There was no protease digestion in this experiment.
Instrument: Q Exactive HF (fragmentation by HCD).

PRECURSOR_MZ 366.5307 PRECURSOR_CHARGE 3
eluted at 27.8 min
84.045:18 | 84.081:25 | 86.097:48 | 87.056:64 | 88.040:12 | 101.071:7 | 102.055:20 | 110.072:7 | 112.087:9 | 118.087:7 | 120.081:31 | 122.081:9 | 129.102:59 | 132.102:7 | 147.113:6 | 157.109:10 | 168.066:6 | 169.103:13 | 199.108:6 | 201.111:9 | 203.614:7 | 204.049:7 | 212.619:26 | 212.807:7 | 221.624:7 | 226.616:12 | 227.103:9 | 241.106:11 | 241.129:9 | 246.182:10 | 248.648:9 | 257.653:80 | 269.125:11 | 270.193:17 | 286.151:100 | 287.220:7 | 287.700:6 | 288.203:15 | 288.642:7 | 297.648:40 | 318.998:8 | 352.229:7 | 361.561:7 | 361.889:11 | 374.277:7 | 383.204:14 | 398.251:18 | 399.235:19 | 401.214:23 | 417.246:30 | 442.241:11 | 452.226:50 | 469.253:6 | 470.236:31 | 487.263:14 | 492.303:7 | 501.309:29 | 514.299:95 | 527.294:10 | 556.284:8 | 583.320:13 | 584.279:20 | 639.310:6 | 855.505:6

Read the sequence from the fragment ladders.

The neutral mass of the precursor (m/z 366.5307, 3+) is 1096.570 Da.

y series read C-terminus first; origin at water plus a proton (19.018):
y1 132.102: +113.084 = L/I
y2 288.203: +156.101 = R
y3 417.246: +129.043 = E
y4 514.299: +97.053 = P
The whole peptide (MH+) lies 583.28 above the last y ion, matching unidentified residues

Start at 1.007 (a proton) and follow the b series from the N-terminus:
b2 286.151: +285.144 = tentatively E + R, or V + W, order unknown
b3 383.204: +97.053 = P
b4 470.236: +87.032 = S
b5 584.279: +114.043 = N

Sequence with mass gaps: [285.144 Da]PSNPERL. Leu and Ile weigh the same, so both are written L.

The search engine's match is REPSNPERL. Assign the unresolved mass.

Gap 285.144 -> RE (285.144)
Its calculated mass is 1096.563 Da, and the precursor gives 1096.570.

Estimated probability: 99%
Peaks accounted for: 84.045 immonium E-H2O; 86.097 immonium L/I; 87.056 immonium N; 102.055 immonium E; 112.087 immonium R-NH3; 132.102 y_1; 199.108 int. EP-CO; 226.616 b_4-H2O^2+; 227.103 int. EP; 248.648 y_4-H2O^2+; 257.653 y_4^2+; 269.125 b_2-NH3; 270.193 y_2-H2O; 286.151 b_2; 288.203 y_2; 383.204 b_3; 399.235 y_3-H2O; 417.246 y_3; 442.241 a_4; 452.226 b_4-H2O; 470.236 b_4; 514.299 y_4; 556.284 a_5; 584.279 b_5